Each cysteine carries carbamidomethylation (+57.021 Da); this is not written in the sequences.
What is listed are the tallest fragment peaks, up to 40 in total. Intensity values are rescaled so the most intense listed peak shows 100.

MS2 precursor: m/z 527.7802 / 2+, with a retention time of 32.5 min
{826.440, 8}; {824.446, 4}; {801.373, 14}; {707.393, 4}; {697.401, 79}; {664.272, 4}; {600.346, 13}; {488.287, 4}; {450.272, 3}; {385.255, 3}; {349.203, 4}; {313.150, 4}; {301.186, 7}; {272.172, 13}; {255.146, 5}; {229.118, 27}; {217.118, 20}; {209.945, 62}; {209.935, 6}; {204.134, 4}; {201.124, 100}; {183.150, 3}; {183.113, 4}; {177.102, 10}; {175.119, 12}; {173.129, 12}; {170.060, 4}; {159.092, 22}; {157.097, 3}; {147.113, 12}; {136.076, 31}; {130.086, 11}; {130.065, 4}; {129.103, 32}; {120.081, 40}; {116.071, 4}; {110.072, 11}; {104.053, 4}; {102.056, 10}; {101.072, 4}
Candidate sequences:
  DLEPSQLPR | 0.99
Mods: none; Explained intensity: 45%; Cleavages seen: 6 of 8; Neutral mass: 1053.546 Da; Residues the ladder does not order: D1-L2, S5-Q6
Matched peaks:
101.07 imm(Q)
102.06 imm(E)
175.12 y(1)
201.12 a(2)
229.12 b(2)
255.15 y(2)-NH3
272.17 y(2)
313.15 PSQ internal
349.20 y(6)++
385.26 y(3)
600.35 y(5)
697.40 y(6)
826.44 y(7)

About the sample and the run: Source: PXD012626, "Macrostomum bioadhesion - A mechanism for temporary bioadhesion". Origin (species): Macrostomum lignano. Proteins were cut into peptides with trypsin. The spectra come from Q Exactive, and fragmentation was by HCD.